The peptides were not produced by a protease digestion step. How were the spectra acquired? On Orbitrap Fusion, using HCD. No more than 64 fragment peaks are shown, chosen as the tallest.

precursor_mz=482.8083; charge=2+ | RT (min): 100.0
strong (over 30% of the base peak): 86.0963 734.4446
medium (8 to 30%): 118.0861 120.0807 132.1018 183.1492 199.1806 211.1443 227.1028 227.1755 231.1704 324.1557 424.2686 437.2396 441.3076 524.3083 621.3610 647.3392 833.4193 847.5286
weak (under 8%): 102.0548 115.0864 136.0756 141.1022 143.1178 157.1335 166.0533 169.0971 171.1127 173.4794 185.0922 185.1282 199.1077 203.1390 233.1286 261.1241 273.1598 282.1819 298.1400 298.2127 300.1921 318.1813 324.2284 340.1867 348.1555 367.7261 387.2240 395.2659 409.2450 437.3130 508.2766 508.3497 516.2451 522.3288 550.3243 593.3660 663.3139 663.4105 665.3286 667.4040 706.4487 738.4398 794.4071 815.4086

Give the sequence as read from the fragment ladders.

Taking the precursor at m/z 482.8083 with its charge of 2+, we get a neutral mass of 963.602 Da.

y ladder as read from the C-terminus, with water plus a proton (19.018) as the base:
y1 118.0861: +99.0683 = V
y2 231.1704: +113.0843 = L/I
y4 441.3076: +210.1372 = a mass that would fit L/I + P
y6 667.4040: +226.0964 = a mass that would fit E + P
y7 738.4398: +71.0358 = A
The whole peptide (MH+) lies 226.17 above the last y ion, matching a gap consistent with L/I + L/I

From the N-terminus, the b series, with one proton (1.007) as its origin:
b2 227.1755: +226.1682 = a gap consistent with L/I + L/I
b3 298.2127: +71.0372 = A
b4 395.2659: +97.0532 = P
b5 524.3083: +129.0424 = E
b6 621.3610: +97.0527 = P
b7 734.4446: +113.0836 = L/I
b8 847.5286: +113.0840 = L/I
Mass difference, last b ion to MH+ minus H2O: 99.07 = V

Result: [gap 226.1682]APEPLLV, incomplete where a mass is shown. Mass does not tell L from I, so L stands for either.

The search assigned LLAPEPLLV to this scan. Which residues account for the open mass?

LL weighs 226.168, for the gap of 226.1682.
Peptide mass: 963.600 Da (calculated).

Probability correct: 0.99
Fragment annotation:
m/z 118.0861: y1
m/z 231.1704: y2
m/z 441.3076: y4
m/z 667.4040: y6
m/z 738.4398: y7
m/z 227.1755: b2
m/z 298.2127: b3
m/z 395.2659: b4
m/z 524.3083: b5
m/z 621.3610: b6
m/z 734.4446: b7
m/z 847.5286: b8
m/z 199.1806: a2
m/z 593.3660: a6
m/z 706.4487: a7
m/z 141.1022: AP-CO internal
m/z 157.1335: LA-CO internal
m/z 169.0971: AP internal
m/z 183.1492: PL-CO internal
m/z 185.1282: LA internal
m/z 199.1077: PE-CO internal
m/z 211.1443: PL internal
m/z 227.1028: PE internal
m/z 282.1819: LAP internal
m/z 298.1400: APE internal
m/z 324.1557: PEP internal
m/z 324.2284: PLL internal
m/z 340.1867: EPL internal
m/z 437.2396: PEPL internal
m/z 550.3243: PEPLL internal
m/z 86.0963: imm. L/I
m/z 102.0548: imm. E
Probable co-eluting peptide: GLFPYSPAL (2+), giving y1 132.1018, b2 171.1127, y2 203.1390, y3 300.1921, b3 318.1813, y4 387.2240, y6 647.3392, b6 665.3286, y7 794.4071, b8 833.4193